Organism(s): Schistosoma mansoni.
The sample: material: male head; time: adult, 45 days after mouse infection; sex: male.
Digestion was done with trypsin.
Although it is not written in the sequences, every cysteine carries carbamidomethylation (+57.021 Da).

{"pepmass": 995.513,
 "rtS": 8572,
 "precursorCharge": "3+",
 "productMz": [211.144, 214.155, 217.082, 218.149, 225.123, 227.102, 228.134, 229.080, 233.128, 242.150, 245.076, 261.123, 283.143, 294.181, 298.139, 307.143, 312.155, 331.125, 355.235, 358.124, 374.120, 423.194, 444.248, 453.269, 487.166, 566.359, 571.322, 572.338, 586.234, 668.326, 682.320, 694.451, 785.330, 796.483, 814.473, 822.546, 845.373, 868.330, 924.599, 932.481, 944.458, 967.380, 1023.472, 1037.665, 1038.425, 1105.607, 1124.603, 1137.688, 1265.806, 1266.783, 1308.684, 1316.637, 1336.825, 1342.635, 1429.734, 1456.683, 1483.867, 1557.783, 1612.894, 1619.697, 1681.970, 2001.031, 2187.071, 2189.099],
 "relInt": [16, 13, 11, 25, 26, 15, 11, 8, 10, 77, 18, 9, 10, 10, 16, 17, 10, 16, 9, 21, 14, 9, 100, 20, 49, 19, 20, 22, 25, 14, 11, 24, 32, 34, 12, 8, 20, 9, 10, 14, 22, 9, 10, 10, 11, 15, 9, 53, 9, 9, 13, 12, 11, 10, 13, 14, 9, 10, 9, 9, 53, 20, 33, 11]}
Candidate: IQLSENLWNCDCSVKPLIELKPEAK
Assignment confidence: fairly confident
Intensity explained: 42%
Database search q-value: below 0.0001
Source protein: Putative leucine-rich transmembrane proteins (A0A3Q0KPC2)
Protein's organism: Schistosoma mansoni
Measured neutral mass: 2983.517 Da
Order taken from the database: I1-Q2, S4-L7, N9-V14, P16-I18, E19-L20, P22-E23, A24-K25
Fragment matches: 214.155 a2 | 218.149 y2 | 225.123 b2-17 | 242.150 b2 | 298.139 internal PEA | 331.125 internal SEN | 355.235 b3 | 444.248 y4 | 453.269 internal PLIE | 566.359 internal PLIEL | 572.338 y5 | 668.326 b6-17 | 694.451 internal PLIELK | 814.473 y7 | 1137.688 y10 | 1265.806 y11 | 2001.031 y17 | 2187.071 y18